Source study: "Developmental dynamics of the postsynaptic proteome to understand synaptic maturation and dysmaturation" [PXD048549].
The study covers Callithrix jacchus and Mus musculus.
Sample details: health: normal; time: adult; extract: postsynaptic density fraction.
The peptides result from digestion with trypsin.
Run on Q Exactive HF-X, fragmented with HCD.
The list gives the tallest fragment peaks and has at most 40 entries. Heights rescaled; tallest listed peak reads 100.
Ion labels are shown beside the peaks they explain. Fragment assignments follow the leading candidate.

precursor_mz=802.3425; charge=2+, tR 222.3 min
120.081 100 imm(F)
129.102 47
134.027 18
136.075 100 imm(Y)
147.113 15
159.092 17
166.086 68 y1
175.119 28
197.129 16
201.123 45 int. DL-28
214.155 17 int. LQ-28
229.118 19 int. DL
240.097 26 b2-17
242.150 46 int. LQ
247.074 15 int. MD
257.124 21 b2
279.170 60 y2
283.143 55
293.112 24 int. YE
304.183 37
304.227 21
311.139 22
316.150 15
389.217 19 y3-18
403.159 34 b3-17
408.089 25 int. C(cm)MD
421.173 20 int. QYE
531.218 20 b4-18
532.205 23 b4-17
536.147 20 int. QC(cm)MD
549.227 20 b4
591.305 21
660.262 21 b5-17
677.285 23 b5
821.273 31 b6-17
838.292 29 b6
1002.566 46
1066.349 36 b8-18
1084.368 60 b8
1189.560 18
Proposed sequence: QQYEQC(cm)MDLQLF
Estimated probability: 0.99
PTMs: carboxymethylation on C6
Calculated mass: 1602.6694 Da
Precursor error: +0.6 ppm
Explained intensity: 71%
Bonds covered: 7 of 11
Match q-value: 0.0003
Cleavage: one end was not made by the enzyme